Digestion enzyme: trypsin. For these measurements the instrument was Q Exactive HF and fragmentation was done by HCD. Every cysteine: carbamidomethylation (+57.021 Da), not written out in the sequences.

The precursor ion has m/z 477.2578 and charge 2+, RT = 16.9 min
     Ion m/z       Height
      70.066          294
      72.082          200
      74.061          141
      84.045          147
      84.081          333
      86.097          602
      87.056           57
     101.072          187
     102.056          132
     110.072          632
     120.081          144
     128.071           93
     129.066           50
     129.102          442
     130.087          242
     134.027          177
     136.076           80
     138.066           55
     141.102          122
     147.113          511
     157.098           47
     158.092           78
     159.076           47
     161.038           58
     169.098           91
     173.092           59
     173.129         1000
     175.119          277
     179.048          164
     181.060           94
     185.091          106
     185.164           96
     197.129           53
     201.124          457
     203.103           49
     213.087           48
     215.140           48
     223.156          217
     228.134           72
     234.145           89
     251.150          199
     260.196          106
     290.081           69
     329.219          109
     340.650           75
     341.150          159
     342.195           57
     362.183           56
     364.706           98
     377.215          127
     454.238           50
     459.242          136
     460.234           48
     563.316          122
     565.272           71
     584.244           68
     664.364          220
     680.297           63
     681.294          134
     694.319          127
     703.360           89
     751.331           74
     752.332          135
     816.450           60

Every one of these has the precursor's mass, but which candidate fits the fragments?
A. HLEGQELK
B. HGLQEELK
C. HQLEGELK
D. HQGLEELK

A, namely HLEGQELK. Ion matches (b and y): 7 for A, 5 for B, 5 for C and 5 for D.

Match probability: 99%
Peak assignments:
84.045	imm. E-H2O
84.081	imm. K-NH3
86.097	imm. L/I
101.072	imm. Q
102.056	imm. E
110.072	imm. H
129.102	y1-H2O
130.087	y1-NH3
147.113	y1
223.156	a2
251.150	b2
260.196	y2
362.183	b3-H2O
565.272	b5
694.319	b6
703.360	y6
816.450	y7